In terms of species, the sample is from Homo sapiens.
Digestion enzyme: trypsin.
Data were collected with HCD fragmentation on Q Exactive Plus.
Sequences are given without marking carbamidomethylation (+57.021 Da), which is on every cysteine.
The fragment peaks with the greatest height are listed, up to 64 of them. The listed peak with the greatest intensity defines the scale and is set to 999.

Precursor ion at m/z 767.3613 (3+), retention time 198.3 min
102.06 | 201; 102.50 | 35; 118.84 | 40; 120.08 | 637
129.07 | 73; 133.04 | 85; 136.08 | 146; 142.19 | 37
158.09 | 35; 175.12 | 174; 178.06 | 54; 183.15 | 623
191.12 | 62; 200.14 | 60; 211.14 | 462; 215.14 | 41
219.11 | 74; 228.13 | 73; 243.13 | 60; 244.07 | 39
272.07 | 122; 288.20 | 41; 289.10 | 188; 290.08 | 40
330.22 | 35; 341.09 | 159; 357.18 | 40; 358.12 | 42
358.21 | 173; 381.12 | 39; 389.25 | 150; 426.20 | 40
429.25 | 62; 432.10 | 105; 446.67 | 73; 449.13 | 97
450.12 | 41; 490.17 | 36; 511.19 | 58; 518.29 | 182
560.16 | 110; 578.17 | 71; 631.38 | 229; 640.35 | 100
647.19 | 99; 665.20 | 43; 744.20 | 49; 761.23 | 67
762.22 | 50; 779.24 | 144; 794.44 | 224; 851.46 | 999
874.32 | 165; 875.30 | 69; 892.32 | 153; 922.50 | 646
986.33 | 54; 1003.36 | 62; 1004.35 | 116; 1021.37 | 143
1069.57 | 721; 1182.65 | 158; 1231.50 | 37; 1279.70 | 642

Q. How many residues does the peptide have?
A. 19 residues.

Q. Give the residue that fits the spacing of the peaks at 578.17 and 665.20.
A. Gap 87.03: serine (S), residue mass 87.03.

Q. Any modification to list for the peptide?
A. None.

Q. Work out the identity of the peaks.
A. y1 at 175.12; y2 at 288.20; y3 at 389.25; y4 at 518.29; y5 at 631.38; y6 at 794.44; y7 at 851.46; y8 at 922.50; y9 at 1069.57; y10 at 1182.65; y11 at 1279.70; y11++ at 640.35; b2 at 290.08; b3 at 450.12; b4 at 578.17; b5 at 665.20; b6 at 779.24; b7 at 892.32; b8 at 1021.37; b10 at 1231.50; y1-NH3 at 158.09; b2-H2O at 272.07; b3-H2O at 432.10; b4-H2O at 560.16; b5-H2O at 647.19; b6-H2O at 761.23; b6-NH3 at 762.22; b7-H2O at 874.32; b7-NH3 at 875.30; b8-H2O at 1003.36; b8-NH3 at 1004.35; a1 at 102.06; int. AG at 129.07; int. PL-CO at 183.15; int. FA-CO at 191.12; int. NL-CO at 200.14; int. PL at 211.14; int. TL at 215.14; int. FA at 219.11; int. NL at 228.13; int. LE at 243.13; int. CQ at 289.10; int. NLE at 357.18; int. PLF at 358.21; int. PLFA at 429.25; int. CCQ at 449.13; int. CQSN at 490.17; imm(F) at 120.08; imm(C(cam)) at 133.04; imm(Y) at 136.08

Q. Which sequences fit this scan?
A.
1) ECCQSNLEPLFAGYIETLR: 99%

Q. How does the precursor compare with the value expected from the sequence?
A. m/z calculated: 767.3610. Resulting error: +0.3 ppm.

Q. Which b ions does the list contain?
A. b2, b3, b4, b5, b6, b7, b8 and b10.

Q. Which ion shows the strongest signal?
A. The m/z 851.46 peak is y7, meaning the last 7 residues (GYIETLR), charge 1+.